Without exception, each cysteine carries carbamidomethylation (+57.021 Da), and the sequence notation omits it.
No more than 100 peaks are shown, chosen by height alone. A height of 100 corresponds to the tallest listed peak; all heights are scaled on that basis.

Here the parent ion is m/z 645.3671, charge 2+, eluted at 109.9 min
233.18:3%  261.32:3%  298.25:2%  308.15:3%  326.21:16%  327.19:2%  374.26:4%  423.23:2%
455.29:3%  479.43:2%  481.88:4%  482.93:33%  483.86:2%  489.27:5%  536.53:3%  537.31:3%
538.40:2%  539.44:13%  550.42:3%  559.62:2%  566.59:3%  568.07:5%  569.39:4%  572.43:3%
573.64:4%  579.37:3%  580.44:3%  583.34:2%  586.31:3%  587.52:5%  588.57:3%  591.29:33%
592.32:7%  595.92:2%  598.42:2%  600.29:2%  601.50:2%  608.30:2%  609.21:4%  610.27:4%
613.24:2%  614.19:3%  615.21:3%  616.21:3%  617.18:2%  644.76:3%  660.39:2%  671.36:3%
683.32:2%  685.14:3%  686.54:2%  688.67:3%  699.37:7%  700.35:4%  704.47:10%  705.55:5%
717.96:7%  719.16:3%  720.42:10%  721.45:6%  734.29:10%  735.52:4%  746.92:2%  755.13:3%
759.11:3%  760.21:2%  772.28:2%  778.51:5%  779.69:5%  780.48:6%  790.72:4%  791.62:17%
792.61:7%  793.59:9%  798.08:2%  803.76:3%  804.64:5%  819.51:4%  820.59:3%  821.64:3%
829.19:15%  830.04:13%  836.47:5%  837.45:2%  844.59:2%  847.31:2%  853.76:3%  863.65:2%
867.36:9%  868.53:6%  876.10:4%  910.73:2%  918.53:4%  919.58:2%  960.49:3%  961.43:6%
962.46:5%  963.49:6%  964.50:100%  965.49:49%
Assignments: y5 (591.29), y6 (704.47), y7 (867.36), y8 (964.50), y8²⁺ (482.93), y9²⁺ (539.44), b3 (326.21), b4 (423.23), b5 (586.31), b6 (699.37), b3-H2O (308.15), a3 (298.25), y5+i (592.32), y6+i (705.55), y7+i (868.53), y8+i (965.49)
Call: DPIPYLPPLEK[Label:13C(6)15N(2)]
Estimated confidence: high, 99%
Chemical formula: C56[13C]6H96N10[15N]2O17 | Calculated mass: 1288.7158 Da | Precursor mass error: +3.0 ppm | Bond coverage: 5 of 10 | Organism: Homo sapiens | Precursor neutral mass: 1288.720 Da | Order not fixed by the main ion series: D1-P2, P7-K11

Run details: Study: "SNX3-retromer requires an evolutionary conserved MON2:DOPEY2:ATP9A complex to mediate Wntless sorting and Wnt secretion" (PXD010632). The sample under study is from Homo sapiens. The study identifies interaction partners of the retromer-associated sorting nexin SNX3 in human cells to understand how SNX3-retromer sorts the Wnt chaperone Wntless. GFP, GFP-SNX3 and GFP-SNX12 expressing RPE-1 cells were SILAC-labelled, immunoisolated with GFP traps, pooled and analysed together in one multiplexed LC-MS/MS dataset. Experimental condition: strain: RPE-1; material: cell lysate; extract: GFP nanotrap immunoprecipitation; silac channels: GFP (light), GFP-SNX3 (medium), GFP-SNX12 (heavy). Enzyme: trypsin. Acquisition: CID on LTQ Orbitrap Velos. Low-resolution MS/MS; allow 0.5 m/z on fragment masses.